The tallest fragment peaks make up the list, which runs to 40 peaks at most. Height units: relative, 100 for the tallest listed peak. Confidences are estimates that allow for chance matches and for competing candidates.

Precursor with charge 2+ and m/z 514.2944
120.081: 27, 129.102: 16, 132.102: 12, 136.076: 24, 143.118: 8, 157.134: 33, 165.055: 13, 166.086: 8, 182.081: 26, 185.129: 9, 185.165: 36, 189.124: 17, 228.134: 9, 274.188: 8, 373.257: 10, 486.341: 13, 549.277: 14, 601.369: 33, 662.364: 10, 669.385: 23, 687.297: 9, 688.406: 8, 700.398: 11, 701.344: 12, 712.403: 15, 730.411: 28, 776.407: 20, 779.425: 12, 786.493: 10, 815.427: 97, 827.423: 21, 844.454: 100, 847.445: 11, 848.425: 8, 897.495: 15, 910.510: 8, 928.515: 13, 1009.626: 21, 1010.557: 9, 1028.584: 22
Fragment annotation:
y6: 700.40
y7: 815.43
y8: 928.52
b6: 712.40
b8: 910.51
a2: 185.17
Best match: VIDDRLPTV
Certainty: 99%
PTMs: none
Chemical formula: C45H78N12O15
Calculated monoisotopic mass: 1026.5710 Da
Intensity explained: 22%
Residues whose order the peaks leave open: D4-L6, P7-T8
Probably mixed in: ALNEDIVRV [z=2] - b2 185.13, y2 274.19, y3 373.26, y4 486.34, y5 601.37, y6 730.41, y7 844.45

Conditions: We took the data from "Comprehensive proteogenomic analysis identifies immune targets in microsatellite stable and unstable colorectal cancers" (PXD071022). The sample was sourced from Homo sapiens. Sample details: material: primary tumor tissue (colon); clinical group: colorectal adenocarcinoma; extract: HLA class I peptides (W6/32 immunoprecipitation). Protease: none. The measurements were made on Orbitrap Ascend.